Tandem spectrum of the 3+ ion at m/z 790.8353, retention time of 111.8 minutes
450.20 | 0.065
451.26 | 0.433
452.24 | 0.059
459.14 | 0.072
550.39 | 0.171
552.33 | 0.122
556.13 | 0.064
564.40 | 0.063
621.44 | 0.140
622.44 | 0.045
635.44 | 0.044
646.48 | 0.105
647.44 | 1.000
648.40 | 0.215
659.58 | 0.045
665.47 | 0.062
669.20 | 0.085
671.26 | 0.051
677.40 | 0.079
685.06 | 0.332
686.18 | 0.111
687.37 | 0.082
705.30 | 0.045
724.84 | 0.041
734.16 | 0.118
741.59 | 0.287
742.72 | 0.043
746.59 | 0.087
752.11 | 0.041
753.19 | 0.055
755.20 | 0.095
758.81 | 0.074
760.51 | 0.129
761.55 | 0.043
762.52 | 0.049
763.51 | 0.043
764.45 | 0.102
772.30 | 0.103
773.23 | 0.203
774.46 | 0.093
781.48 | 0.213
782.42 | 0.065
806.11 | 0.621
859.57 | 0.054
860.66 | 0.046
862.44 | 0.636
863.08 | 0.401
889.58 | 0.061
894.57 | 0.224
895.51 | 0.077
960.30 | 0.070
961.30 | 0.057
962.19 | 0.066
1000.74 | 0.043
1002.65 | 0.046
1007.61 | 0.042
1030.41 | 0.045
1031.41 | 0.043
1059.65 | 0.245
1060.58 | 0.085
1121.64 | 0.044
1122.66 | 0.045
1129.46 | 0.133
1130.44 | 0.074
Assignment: (tmtpro)-ILDNVSLPLVLELPVK(tmtpro) (prob. 99%)
Mass error: +1.9 ppm | Intensity explained: 54% | Backbone bonds with an ion: 10 of 15 | From protein: Ubiquitin carboxyl-terminal hydrolase 38 (USP38, Q8NB14) | Location: 780-795 | Organism: Homo sapiens | Observed mass: 2369.484 Da | Order not shown by the fragments: I1-D3, N4-V5, S6-L7, P8-L9
Ion assignments:
ion	m/z
y3	647.44
b13(2+)	862.44
b12(2+) or y12(2+)	806.11
y1	451.26
b10(2+)	685.06
b11(2+)	741.59
b7	1059.65
y3 13C	648.40
y2	550.39
y4	760.51
b3	646.48
b7 13C	1060.58
y5	889.58
y1 13C	452.24
b5	859.57
y6	1002.65
b9(2+)	635.44
y4 13C	761.55

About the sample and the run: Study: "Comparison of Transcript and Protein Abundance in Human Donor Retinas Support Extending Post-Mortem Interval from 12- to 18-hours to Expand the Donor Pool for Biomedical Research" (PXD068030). Sample species: Homo sapiens. Sample details: material: retina (macular punch inferior to fovea); mixed in multiplex: post-mortem interval 12 h and 18 h, 7 donors; fraction: high pH fraction 35% acetonitrile. The sample was digested using trypsin. Instrument and fragmentation method: Orbitrap Eclipse, CID. Low-resolution MS/MS; allow 0.5 m/z on fragment masses.